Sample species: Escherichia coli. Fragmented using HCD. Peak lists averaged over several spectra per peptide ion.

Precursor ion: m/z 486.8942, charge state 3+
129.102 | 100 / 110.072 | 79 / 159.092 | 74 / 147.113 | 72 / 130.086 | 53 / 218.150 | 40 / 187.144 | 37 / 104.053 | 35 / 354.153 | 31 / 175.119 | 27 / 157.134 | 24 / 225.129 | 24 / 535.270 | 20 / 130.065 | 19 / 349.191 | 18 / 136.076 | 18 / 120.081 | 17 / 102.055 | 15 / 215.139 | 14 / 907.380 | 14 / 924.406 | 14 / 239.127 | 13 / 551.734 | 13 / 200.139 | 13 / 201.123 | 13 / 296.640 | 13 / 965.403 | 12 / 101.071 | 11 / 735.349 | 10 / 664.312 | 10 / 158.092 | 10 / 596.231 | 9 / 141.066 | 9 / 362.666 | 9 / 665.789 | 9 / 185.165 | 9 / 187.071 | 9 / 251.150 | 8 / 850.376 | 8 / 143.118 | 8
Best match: KDLHDDAEWMAK
Match confidence: near certain
Formula: C63H95N17O21S; Calculated mass: 1457.6609 Da; Cleavages seen: 10 of 11; Protein match: Oxygen-insensitive NAD(P)H nitroreductase (nfsB, P38489); Protein positions: 130-141; Species: Escherichia coli; Residues whose order the peaks leave open: D2-L3
Fragment ions:
m/z 129.10: y1-H2O
m/z 110.07: H immonium
m/z 159.09: W immonium
m/z 147.11: y1
m/z 130.09: y1-NH3
m/z 218.15: y2
m/z 104.05: M immonium
m/z 354.15: b6-NH3++
m/z 535.27: y4
m/z 349.19: y3
m/z 102.06: E immonium
m/z 907.38: b8-NH3
m/z 924.41: b8
m/z 239.13: b4-NH3++
m/z 551.73: y9++
m/z 200.14: y2-H2O
m/z 201.12: y2-NH3
m/z 296.64: b5-NH3++
m/z 965.40: y8
m/z 735.35: y6
m/z 664.31: y5
m/z 362.67: b6++
m/z 665.79: y11++
m/z 187.07: int. DA
m/z 251.15: int. LH
m/z 850.38: y7